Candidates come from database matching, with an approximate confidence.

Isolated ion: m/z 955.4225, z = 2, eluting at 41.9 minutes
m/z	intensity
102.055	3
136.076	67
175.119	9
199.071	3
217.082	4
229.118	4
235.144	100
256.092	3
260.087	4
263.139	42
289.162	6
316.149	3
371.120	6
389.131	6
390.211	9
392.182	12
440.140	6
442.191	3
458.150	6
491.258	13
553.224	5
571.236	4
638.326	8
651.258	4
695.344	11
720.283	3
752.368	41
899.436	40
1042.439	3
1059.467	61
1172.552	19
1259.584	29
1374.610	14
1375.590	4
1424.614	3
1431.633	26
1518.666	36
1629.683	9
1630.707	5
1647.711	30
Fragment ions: {"y1 +R": 175.119, "y2 +N": 289.162, "y3 +T": 390.211, "y4 +T": 491.258, "y5 +F": 638.326, "y6 +G": 695.344, "y7 +G": 752.368, "y8 +F": 899.436, "y9 +C(cam)": 1059.467, "y10 +L": 1172.552, "y11 +S": 1259.584, "y12 +D": 1374.610, "y13 +G": 1431.633, "y14 +S": 1518.666, "y15 +E": 1647.711, "b2 +YV": 263.139, "b3 +E": 392.182, "b6 +SGD": 651.258, "y9-NH3": 1042.439, "y15-H2O": 1629.683, "b7-H2O": 720.283, "a2": 235.144, "ES-H2O internal": 199.071, "ES internal": 217.082, "VE internal": 229.118, "SGD internal": 260.087, "VES internal": 316.149, "ESGD internal": 389.131, "immonium E": 102.055, "immonium Y": 136.076}
Proposed sequence: YVESGDSLC(cam)FGGFTTNR
Confidence: firm
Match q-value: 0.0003; Order not shown by the fragments: Y1-V2

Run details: The protease here was trypsin. Instrument = Q Exactive HF; fragmentation = HCD.